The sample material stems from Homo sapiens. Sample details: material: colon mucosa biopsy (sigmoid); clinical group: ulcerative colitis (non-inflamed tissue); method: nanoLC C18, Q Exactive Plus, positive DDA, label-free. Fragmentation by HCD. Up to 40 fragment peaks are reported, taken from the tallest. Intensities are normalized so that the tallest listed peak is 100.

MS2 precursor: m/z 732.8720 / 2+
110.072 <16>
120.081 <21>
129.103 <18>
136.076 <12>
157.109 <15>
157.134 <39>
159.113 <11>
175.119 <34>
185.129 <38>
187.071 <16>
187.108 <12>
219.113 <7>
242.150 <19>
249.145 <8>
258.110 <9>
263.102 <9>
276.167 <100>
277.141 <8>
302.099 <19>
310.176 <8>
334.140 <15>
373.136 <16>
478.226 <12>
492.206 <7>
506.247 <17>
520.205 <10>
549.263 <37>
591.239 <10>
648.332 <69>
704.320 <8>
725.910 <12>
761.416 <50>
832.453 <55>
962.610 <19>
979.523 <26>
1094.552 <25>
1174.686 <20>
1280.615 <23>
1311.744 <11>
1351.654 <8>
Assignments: 120.081: imm. F, 157.109: y1-H2O, 157.134: a2, 175.119: y1, 185.129: b2, 187.071: int(GE), 219.113: int(FA), 242.150: b3, 258.110: int(AGE), 263.102: int(DF), 276.167: y2, 302.099: int(GED), 334.140: int(DFA), 373.136: int(AGED), 478.226: y4, 549.263: y5, 648.332: y6, 704.320: b7, 761.416: y7, 832.453: y8, 979.523: y9, 1094.552: y10, 1280.615: y12, 1351.654: y13
Call: IAGEDFAIVASDTR
Conf.: almost certain
Precursor error: +2.6 ppm
Bonds covered: 12 of 13
Taxon: Homo sapiens
Stretches of unproven order: S11-D12